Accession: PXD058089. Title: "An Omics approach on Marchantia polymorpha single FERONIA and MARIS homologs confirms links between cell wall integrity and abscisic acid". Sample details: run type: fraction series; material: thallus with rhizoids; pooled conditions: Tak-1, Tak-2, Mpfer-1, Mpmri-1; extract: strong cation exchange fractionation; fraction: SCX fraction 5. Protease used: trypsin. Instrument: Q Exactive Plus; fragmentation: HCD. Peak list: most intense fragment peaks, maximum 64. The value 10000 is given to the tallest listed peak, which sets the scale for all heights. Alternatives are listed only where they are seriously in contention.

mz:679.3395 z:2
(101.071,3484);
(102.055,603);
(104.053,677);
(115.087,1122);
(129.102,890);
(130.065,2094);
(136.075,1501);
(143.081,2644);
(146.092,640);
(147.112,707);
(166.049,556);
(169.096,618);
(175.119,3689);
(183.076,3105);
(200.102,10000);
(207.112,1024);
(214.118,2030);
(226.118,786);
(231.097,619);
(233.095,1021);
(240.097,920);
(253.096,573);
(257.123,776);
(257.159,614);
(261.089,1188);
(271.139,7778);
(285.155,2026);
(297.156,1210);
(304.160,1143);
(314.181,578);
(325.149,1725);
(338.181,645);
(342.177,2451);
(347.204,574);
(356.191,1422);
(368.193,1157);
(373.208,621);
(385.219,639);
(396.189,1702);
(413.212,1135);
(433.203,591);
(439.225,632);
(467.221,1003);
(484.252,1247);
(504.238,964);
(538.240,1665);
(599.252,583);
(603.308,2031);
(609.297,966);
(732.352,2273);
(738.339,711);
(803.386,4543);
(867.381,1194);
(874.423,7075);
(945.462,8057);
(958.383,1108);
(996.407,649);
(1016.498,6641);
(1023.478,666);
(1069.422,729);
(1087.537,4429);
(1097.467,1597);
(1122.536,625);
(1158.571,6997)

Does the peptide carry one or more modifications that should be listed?
No modification to report.

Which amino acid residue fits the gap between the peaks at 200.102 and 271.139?
The separation is 71.037, consistent with alanine (A) at residue mass 71.037.

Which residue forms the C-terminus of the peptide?
Residue: arginine (R).

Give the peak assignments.
101.071 is Q immonium, 102.055 is E immonium, 115.087 is internal AA-CO, 143.081 is internal AA, 175.119 is y1+, 183.076 is b2-NH3+, 200.102 is b2+, 214.118 is internal AAA, 271.139 is b3+, 285.155 is internal AAAA, 304.160 is y2+, 314.181 is a4+, 325.149 is b4-NH3+, 342.177 is b4+, 385.219 is a5+, 396.189 is b5-NH3+, 413.212 is b5+, 433.203 is y3+, 467.221 is b6-NH3+, 484.252 is b6+, 504.238 is y4+, 603.308 is y5+, 609.297 is b8-NH3+, 732.352 is y6+, 738.339 is b9-NH3+, 803.386 is y7+, 874.423 is y8+, 945.462 is y9+, 1016.498 is y10+, 1087.537 is y11+, 1158.571 is y12+

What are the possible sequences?
AQAAAAAAEVAEER, 0.99

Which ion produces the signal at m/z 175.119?
Peak at m/z 175.119, assigned y1+: the last residue (R), charge 1+.

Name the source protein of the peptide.
Large ribosomal subunit protein uL5c (AXG93_3256s1100, A0A176VLP2), residues 65 to 78.

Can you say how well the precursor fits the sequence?
Taking 679.3390 as the calculated m/z, the error equals +0.8 ppm.

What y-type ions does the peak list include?
y1, y2, y3, y4, y5, y6, y7, y8, y9, y10, y11 and y12.